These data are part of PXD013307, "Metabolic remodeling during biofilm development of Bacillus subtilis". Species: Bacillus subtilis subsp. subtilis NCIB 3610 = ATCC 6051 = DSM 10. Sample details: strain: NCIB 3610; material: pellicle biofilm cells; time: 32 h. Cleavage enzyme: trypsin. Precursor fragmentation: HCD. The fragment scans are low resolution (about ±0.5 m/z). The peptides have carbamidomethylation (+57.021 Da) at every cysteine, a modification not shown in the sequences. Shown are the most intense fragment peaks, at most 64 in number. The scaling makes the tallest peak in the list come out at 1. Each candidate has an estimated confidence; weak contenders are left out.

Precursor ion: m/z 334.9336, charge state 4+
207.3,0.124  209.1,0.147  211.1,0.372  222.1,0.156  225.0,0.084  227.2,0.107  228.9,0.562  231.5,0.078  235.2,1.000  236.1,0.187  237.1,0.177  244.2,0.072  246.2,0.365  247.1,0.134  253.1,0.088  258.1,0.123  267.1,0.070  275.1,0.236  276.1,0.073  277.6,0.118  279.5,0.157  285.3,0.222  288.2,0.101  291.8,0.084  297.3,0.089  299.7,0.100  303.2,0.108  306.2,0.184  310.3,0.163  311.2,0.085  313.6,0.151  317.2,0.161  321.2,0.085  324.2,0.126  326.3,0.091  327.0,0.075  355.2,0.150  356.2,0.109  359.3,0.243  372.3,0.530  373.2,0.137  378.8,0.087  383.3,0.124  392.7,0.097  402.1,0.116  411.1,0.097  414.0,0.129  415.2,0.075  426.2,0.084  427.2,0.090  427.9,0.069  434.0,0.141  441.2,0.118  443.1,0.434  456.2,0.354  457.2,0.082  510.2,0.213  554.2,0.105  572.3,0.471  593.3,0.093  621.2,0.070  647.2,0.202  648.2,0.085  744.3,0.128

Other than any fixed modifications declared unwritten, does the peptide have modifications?
No reportable modification.

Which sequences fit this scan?
1) PHHVSADHPLVK [0.99]

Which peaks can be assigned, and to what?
{"y4^2+": 228.9, "b2": 235.2, "y2": 246.2, "y3": 359.3, "b3": 372.3, "b3 isotope": 373.2, "y8^2+": 434.0, "b8^2+": 441.2, "y4": 456.2, "y4 isotope": 457.2, "y5": 593.3}